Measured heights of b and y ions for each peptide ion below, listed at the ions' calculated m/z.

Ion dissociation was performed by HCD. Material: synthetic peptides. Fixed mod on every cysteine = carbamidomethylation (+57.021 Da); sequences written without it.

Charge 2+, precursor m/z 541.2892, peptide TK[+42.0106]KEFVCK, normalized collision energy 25
147.1128,20 y1+
272.1605,63 b2+
307.1435,34 y2+
400.2554,5 b3+
405.7126,2 y6++
406.2119,9 y3+
468.2364,5 b7++
490.7653,28 y7++
529.2980,9 b4+
553.2803,12 y4+
676.3665,5 b5+
682.3229,34 y5+
775.4349,19 b6+
810.4178,100 y6+
935.4655,14 b7+

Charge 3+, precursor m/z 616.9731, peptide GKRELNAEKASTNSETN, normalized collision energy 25
133.0608,44 y1+
234.1084,52 y2+
385.2194,1 b7++
449.7407,3 b8++
513.7881,5 b9++
549.3067,5 b10++
584.3515,2 b5+
592.8228,6 b11++
643.3466,3 b12++
698.3944,2 b6+
700.3680,17 b13++
743.8840,18 b14++
769.4315,2 b7+
808.4053,100 b15++
858.9292,55 b16++
898.4741,4 b8+

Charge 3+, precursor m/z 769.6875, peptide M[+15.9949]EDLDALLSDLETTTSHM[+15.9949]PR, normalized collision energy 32
175.1190,7 y1+
272.1717,51 y2+
277.0853,72 b2+
392.1122,100 b3+
419.2071,29 y3+
423.2003,6 y7++
473.7242,18 y8++
505.1963,16 b4+
538.2455,6 y9++
556.2661,25 y4+
594.7875,18 y10++
620.2232,25 b5+
643.2980,40 y5+
652.3010,8 y11++
691.2603,14 b6+
695.8170,52 y12++
744.3458,47 y6+
752.3590,58 y13++
804.3444,34 b7+
808.9011,38 y14++
844.4196,27 y15++
845.3934,53 y7+
901.9331,44 y16++
917.4285,8 b8+
946.4411,64 y8+
958.4751,10 y17++
1015.9886,18 y18++
1075.4836,55 y9+
1188.5677,19 y10+
1303.5947,19 y11+
1390.6267,34 y12+
1503.7108,17 y13+

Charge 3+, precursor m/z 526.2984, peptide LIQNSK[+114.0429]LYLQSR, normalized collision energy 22
175.1190,2 y1+
227.1754,31 b2+
252.1505,4 y4++
262.1510,9 y2+
333.6821,8 y5++
355.2340,9 b3+
390.2096,28 y3+
399.7271,6 b6++
456.2691,6 b7++
469.2769,4 b4+
503.2936,51 y4+
511.2931,8 y7++
537.8007,9 b8++
554.8091,8 y8++
556.3090,8 b5+
594.3428,5 b9++
611.8306,20 y9++
666.3569,63 y5+
675.8599,100 y10++
732.4019,28 y11++
779.4410,23 y6+
798.4468,6 b6+
911.5309,10 b7+
1074.5942,4 b8+
1108.6110,1 y8+

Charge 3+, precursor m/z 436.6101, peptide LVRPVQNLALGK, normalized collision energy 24
147.1128,6 y1+
185.1341,3 b3++
204.1343,30 y2+
213.1598,16 b2+
233.6604,4 b4++
251.1734,3 y5++
283.1947,7 b5++
308.1949,2 y6++
317.2183,29 y3+
347.2239,35 b6++
369.2609,11 b3+
372.2242,3 y7++
388.2554,77 y4+
404.2454,32 b7++
460.7874,16 b8++
466.3136,2 b4+
470.2847,4 y9++
496.3060,3 b9++
501.3395,23 y5+
548.3353,100 y10++
565.3820,48 b5+
597.8695,64 y11++
615.3824,63 y6+
693.4406,24 b6+
743.4410,7 y7+
807.4835,40 b7+
920.5676,2 b8+
939.5622,2 y9+
991.6047,3 b9+

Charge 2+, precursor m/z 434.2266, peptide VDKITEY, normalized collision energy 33
182.0812,100 y1+
215.1026,9 b2+
311.1237,4 y2+
343.1976,7 b3+
412.1714,5 y3+
456.2816,14 b4+
525.2555,3 y4+
557.3293,7 b5+
653.3505,16 y5+
686.3719,6 b6+
768.3774,29 y6+

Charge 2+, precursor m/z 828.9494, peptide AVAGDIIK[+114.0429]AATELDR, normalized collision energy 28
171.1128,19 b2+
175.1190,13 y1+
242.1499,10 b3+
290.1459,9 y2+
299.1714,3 b4+
403.2299,11 y3+
414.1983,24 b5+
509.2698,11 y8++
527.2824,32 b6+
532.2725,14 y4+
565.8118,15 y9++
622.3539,11 y10++
633.3203,32 y5+
640.3665,17 b7+
679.8674,6 y11++
704.3574,45 y6+
708.3781,24 y12++
743.8966,62 y13++
775.3945,91 y7+
793.4308,6 y14++
882.5043,22 b8+
953.5414,13 b9+
1017.5323,100 y8+
1024.5786,9 b10+
1130.6165,73 y9+
1243.7004,18 y10+
1358.7274,11 y11+
1415.7489,15 y12+
1486.7860,17 y13+